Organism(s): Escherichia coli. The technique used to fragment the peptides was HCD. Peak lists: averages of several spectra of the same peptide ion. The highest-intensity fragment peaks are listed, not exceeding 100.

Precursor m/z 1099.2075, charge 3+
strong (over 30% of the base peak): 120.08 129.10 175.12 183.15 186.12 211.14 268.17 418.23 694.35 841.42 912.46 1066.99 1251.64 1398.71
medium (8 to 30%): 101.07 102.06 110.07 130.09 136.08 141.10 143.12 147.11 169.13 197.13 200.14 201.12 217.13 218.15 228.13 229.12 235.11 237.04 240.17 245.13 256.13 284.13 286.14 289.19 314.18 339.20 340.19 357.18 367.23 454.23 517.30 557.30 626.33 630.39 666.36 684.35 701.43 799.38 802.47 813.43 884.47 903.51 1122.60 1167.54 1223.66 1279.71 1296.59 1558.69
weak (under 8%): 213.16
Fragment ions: 147.11: y1, 218.15: y2, 289.19: y3, 418.23: y4, 517.30: y5, 630.39: y6, 701.43: y7, 802.47: y8, 903.51: y9, 229.12: b2, 286.14: b3, 357.18: b4, 557.30: b6, 694.35: b7, 841.42: b8, 912.46: b9, 1122.60: b11, 1251.64: b12, 626.33: b12 2+, 1398.71: b13, 129.10: y1-H2O, 130.09: y1-NH3, 200.14: y2-H2O, 201.12: a2, 666.36: a7, 813.43: a8, 884.47: a9, 1223.66: a12, 183.15: internal PL-CO, 211.14: internal PL, 213.16: internal LV, 217.13: internal FP-CO, 245.13: internal FP, 268.17: internal PAV, 339.20: internal PAVA, 340.19: internal PLE, 454.23: internal PAVAD, 102.06: Imm-E, 110.07: Imm-H, 120.08: Imm-F
Best match: LDGASLHFAPLEFPAVADFEC[Hex]TTALVEAAK, probability 99%
Monoisotopic mass: 3294.6006 Da; Bonds covered: 19 of 29; Protein: Uridine phosphorylase (udp, P12758); Position in protein: 116-145; Stretches of unproven order: L1-D2, S5-L6, P10-L11, P14-C21